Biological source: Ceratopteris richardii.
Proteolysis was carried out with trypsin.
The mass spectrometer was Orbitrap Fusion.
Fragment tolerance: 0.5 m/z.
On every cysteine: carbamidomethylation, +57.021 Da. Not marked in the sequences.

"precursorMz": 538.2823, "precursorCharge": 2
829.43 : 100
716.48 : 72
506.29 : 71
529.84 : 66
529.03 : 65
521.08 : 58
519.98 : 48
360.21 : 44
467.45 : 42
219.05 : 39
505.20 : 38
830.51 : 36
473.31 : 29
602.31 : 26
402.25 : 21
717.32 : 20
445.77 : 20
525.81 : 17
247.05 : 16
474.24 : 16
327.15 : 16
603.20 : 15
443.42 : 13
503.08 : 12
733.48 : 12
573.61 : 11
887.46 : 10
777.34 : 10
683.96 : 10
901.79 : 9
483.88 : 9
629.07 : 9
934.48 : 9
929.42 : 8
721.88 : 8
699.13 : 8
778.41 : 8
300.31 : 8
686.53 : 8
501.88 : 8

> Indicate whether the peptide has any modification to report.
Yes. What should be reported: oxidation on M1.

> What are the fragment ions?
402.25,y3
473.31,y4
602.31,y5
716.48,y6
829.43,y7
247.05,b2
360.21,b3
474.24,b4
219.05,a2
529.03,precursor-H2O 2+
717.32,y6 13C
830.51,y7 13C

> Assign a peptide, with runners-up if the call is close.
M[Oxidation]VLNEANLR - confident

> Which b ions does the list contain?
b2, b3 and b4.

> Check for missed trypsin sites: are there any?
Zero.

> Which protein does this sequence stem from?
Thylakoid lumenal protein TL20.3, chloroplastic (KP509_20G040100, A0A8T2SHX8), residues 188 to 196.